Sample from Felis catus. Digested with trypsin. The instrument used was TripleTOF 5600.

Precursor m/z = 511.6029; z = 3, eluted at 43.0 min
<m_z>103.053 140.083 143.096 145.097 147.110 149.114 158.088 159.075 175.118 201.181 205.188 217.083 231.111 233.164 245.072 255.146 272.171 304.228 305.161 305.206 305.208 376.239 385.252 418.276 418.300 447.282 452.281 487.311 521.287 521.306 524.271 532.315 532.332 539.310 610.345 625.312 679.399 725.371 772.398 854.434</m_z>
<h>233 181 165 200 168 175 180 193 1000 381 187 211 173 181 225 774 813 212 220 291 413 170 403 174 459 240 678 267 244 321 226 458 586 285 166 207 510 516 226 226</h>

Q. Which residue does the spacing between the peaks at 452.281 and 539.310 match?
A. The separation is 87.029, consistent with serine (S) at residue mass 87.032.

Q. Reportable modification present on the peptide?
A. Yes. Present: an iTRAQ 8-plex tag on the N-terminus.

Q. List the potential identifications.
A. (itraq8)-FSADEFFIPR
Assignment confidence: confident, 99%

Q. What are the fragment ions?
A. 159.075 (SA internal), 175.118 (y1+), 255.146 (y2-NH3+), 272.171 (y2+), 385.252 (y3+), 452.281 (b1+), 521.306 (b2-H2O+), 532.332 (y4+), 539.310 (b2+), 610.345 (b3+), 679.399 (y5+), 725.371 (b4+), 854.434 (b5+)

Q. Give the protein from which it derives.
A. Protein archease (ZBTB8OS, A0ABI8AMN7), residues 142 to 151.

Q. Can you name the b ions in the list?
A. b1, b2, b3, b4 and b5.

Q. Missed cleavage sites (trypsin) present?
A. No missed sites.